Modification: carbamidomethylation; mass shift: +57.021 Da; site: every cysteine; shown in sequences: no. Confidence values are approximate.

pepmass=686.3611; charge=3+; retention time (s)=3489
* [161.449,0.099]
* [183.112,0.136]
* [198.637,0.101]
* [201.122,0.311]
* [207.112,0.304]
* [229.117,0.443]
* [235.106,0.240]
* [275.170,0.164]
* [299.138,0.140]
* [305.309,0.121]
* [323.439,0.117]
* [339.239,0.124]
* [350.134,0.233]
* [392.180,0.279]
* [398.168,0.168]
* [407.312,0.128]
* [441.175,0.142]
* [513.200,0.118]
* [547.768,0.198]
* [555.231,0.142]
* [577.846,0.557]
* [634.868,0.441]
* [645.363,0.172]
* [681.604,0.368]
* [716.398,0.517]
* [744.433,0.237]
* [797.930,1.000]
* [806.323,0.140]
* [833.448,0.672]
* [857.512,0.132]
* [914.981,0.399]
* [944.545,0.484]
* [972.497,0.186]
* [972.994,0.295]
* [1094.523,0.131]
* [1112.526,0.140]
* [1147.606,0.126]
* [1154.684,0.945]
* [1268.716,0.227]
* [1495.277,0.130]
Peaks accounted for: y(2) at 275.170 | y(5) at 645.363 | y(6) at 744.433 | y(7) at 857.512 | y(8) at 944.545 | y(10) at 1154.684 | y(10)++ at 577.846 | y(11) at 1268.716 | y(11)++ at 634.868 | y(12)++ at 716.398 | y(13)++ at 797.930 | y(14)++ at 833.448 | y(15)++ at 914.981 | y(16)++ at 972.497 | b(2) at 229.117 | b(3) at 392.180 | a(2) at 201.122 | internal YA-CO at 207.112 | internal YA at 235.106 | internal DYA at 350.134 | internal YAY at 398.168 | internal YYN at 441.175 | internal DYAY at 513.200 | y(16)++ 13C at 972.994
Likeliest peptide: LDYAYYNPLSLVVRDQK
P(correct): 99%
PTMs: none; Error: -0.7 ppm; Protein match: Putative aliphatic sulfonates-binding protein (MSMEI_0535, I7G200); Position in protein: 36-52; Organism: Mycolicibacterium smegmatis; Stretches of unproven order: P8-L9, V13-D15, Q16-K17

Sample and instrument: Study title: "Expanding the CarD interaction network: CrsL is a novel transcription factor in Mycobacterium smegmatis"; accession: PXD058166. The material is from Mycolicibacterium smegmatis. FLAG pull-downs were used to find interaction partners of the essential transcription factor CarD and of ApeB in Mycobacterium smegmatis. Eluates from CarD-FLAG, ApeB-FLAG and untagged wild-type strains were analysed at exponential and stationary growth phase, one run each. The sample: material: cells; genotype: wild type (untagged); time: stationary phase (24 h); medium: Middlebrook 7H9 with 0.2% glycerol and 0.05% Tween 80; extract: anti-FLAG immunoprecipitation eluate. Digestion enzyme: trypsin. Fragment spectra were generated by HCD and measured on Orbitrap Fusion Lumos.